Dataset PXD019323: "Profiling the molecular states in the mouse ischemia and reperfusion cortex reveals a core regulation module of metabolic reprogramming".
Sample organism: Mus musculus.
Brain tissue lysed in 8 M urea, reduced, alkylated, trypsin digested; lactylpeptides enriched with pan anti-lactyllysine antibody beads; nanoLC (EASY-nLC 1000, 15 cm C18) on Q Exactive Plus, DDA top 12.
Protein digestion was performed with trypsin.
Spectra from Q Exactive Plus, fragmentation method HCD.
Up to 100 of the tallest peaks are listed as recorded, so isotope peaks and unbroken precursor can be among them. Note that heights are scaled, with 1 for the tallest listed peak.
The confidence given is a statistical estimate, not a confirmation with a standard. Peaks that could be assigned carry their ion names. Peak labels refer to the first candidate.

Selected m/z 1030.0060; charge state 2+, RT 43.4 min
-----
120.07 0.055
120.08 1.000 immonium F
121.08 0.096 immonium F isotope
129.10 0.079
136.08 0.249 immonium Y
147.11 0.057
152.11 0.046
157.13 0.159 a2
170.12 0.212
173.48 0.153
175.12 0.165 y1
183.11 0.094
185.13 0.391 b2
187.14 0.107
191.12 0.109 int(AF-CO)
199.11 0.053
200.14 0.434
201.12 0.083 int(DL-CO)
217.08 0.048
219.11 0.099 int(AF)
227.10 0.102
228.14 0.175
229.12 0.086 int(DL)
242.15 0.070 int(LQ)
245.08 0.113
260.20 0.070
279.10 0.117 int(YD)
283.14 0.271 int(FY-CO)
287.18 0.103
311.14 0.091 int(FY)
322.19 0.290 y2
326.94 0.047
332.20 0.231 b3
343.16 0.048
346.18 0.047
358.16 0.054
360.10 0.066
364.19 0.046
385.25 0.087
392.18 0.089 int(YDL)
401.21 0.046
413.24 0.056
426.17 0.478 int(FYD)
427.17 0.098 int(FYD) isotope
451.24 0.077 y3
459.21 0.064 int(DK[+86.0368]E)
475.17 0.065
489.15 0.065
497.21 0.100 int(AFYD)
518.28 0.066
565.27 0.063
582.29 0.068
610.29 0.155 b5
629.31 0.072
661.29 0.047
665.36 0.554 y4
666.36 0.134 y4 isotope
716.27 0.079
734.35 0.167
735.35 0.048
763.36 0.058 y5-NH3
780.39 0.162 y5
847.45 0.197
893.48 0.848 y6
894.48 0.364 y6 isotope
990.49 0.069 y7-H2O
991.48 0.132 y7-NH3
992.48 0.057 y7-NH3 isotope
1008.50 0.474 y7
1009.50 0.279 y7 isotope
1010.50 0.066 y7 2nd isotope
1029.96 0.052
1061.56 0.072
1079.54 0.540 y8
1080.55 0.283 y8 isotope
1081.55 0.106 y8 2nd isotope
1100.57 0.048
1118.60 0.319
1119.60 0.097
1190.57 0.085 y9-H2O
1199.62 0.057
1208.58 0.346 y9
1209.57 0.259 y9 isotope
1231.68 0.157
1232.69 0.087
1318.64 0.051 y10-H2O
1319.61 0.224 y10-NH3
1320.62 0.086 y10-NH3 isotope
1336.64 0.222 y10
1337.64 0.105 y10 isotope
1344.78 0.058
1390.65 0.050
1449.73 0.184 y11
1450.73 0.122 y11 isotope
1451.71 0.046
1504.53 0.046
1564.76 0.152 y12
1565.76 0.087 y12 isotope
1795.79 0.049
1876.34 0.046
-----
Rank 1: LAFYDLQEADLDK[+86.0368]EFR
Match probability: 90%
Mods: hydroxyisobutyrylation on K13 | Monoisotopic mass: 2057.9946 Da | Mass error: +1.4 ppm | Bond coverage: 14 of 15 | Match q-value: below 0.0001 | Organism: Mus musculus | Measured neutral mass: 2057.997 Da | Order taken from the database: L1-A2